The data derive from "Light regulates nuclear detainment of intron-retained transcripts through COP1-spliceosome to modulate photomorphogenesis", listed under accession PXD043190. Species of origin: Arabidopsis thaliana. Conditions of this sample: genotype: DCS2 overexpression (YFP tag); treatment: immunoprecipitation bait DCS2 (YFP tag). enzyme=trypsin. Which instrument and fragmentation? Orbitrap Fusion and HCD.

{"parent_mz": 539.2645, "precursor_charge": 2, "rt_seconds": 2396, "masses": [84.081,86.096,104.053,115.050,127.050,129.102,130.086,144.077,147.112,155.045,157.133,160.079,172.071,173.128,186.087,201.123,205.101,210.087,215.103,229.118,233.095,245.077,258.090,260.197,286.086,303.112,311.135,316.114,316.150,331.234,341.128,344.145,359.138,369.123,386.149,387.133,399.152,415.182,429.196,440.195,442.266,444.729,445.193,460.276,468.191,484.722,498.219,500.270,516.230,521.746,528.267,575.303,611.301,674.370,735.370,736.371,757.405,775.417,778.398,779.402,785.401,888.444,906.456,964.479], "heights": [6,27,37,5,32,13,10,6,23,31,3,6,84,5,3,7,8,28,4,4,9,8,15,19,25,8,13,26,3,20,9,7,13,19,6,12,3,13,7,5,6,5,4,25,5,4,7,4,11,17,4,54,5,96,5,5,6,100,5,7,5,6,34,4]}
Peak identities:
- Imm-K-NH3, 84.081
- Imm-L/I, 86.096
- Imm-M, 104.053
- y1-H2O, 129.102
- y1-NH3, 130.086
- a2, 144.077
- y1, 147.112
- b2-NH3, 155.045
- b2, 172.071
- internal TV-CO, 173.128
- internal TV, 201.123
- internal MT-CO, 205.101
- internal VD, 215.103
- internal MT, 233.095
- internal DE, 245.077
- y2, 260.197
- b3-NH3, 286.086
- b3, 303.112
- internal DEA, 316.114
- internal TVD, 316.150
- y3, 331.234
- internal VDE, 344.145
- b4-H2O, 386.149
- b4-NH3, 387.133
- internal VDEA, 415.182
- internal DEAL, 429.196
- y4-H2O, 442.266
- y8-H2O^2, 444.729
- internal TVDE, 445.193
- y4, 460.276
- y5, 575.303
- y6, 674.370
- y7-H2O, 757.405
- y7, 775.417
- y8-H2O, 888.444
- y8, 906.456
Peptide candidates: {"GNMTVDEALK": "99%"}
Explained intensity: 76% | Backbone bonds with an ion: 8 of 9 | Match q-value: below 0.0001 | Measured neutral mass: 1076.514 Da